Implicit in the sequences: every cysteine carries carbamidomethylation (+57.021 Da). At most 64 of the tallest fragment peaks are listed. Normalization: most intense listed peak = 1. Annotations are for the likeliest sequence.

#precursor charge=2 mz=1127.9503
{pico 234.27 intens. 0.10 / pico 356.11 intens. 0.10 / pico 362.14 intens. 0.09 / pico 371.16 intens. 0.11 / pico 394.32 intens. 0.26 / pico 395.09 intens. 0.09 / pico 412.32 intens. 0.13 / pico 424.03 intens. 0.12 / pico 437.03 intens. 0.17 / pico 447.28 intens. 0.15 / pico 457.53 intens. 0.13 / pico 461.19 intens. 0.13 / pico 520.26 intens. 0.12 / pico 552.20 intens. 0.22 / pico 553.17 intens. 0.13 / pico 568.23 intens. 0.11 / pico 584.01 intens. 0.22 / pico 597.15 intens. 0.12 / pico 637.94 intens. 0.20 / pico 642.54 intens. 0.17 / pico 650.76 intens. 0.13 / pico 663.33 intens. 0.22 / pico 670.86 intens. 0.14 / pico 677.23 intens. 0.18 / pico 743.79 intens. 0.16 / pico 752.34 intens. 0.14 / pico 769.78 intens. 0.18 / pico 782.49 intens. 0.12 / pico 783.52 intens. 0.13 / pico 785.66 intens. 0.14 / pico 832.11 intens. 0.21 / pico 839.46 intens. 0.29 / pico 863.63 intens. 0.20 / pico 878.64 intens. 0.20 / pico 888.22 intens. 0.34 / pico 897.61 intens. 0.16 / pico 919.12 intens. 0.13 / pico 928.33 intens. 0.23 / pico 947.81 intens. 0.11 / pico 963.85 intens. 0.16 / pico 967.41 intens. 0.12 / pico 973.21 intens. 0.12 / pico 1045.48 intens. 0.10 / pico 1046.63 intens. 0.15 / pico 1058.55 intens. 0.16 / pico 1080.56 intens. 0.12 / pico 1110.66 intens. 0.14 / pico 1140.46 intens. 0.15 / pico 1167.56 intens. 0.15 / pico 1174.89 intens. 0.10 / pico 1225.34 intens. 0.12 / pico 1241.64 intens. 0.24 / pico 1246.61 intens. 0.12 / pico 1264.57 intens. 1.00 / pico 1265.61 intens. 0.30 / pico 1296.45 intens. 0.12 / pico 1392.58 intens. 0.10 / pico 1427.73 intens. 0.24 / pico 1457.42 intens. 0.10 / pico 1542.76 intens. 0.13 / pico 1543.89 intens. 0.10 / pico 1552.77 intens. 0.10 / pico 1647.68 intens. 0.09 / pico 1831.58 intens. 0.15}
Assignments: 234.27 = y2, 394.32 = y3, 839.46 = y7, 967.41 = y8, 1080.56 = y9, 1167.56 = y10, 1264.57 = y11, 1427.73 = y12, 1542.76 = y13, 1831.58 = y15, 424.03 = b3, 584.01 = b4, 1246.61 = y11-18, 973.21 = b7-18, 1265.61 = y11+i, 1543.89 = y13+i
Peptide: FEM[Oxidation]CEDYPSIQAMGWCSK
Chance of being right: 0.99
Formula: C96H139N23O32S4; Backbone bonds with an ion: 11 of 17; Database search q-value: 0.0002; From protein: Beta-crystallin A2 (cryba2b, Q45FX9); Residues: 121-138; Observed mass: 2253.886 Da

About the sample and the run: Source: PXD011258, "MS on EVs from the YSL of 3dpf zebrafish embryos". Sample organism: Danio rerio. Sample details: material: extracellular vesicles. Enzyme used for proteolysis: trypsin. Run on LTQ Orbitrap, fragmented with HCD. Low-resolution MS/MS; allow 0.5 m/z on fragment masses.